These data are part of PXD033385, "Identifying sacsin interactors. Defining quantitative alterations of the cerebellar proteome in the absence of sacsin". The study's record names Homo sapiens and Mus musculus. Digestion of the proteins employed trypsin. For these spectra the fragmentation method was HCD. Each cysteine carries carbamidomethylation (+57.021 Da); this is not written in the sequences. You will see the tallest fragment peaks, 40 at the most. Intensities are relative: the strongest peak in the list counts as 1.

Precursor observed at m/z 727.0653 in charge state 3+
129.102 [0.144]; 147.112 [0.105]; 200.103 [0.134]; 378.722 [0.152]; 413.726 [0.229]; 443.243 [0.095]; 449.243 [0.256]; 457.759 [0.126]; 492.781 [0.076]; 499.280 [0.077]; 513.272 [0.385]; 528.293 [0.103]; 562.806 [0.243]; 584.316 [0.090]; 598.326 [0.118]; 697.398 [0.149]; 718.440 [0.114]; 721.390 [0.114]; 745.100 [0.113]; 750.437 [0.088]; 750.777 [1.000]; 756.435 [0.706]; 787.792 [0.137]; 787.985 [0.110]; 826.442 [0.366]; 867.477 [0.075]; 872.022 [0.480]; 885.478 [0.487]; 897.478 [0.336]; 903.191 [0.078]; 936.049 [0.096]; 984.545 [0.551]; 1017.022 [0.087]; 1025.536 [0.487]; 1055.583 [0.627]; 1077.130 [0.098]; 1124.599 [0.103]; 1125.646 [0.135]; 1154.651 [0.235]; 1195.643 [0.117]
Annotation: 147.112 y1 +K | 756.435 y7 | 378.722 y7^2 | 885.478 y8 +E | 443.243 y8^2 | 984.545 y9 +V | 492.781 y9^2 | 1055.583 y10 +A | 528.293 y10^2 | 1154.651 y11 +V | 584.316 b5 | 697.398 b6 +L | 826.442 b7 +E | 413.726 b7^2 | 897.478 b8 +A | 449.243 b8^2 | 1025.536 b9 +Q | 513.272 b9^2 | 1124.599 b10 +V | 562.806 b10^2 | 1195.643 b11 +A | 598.326 b11^2 | 129.102 y1-H2O | 721.390 parent-NH3^3 | 200.103 internal AQ
Best hit: QRVAELEAQVAVEPVRAGEK (high)
Modified residues: none
Chemical formula: C93H159N29O31
Backbone bonds with an ion: 10 of 19
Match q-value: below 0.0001
Source protein: Homer protein homolog 3 (Homer3, Q99JP6)
Organism: Mus musculus
Observed mass: 2178.174 Da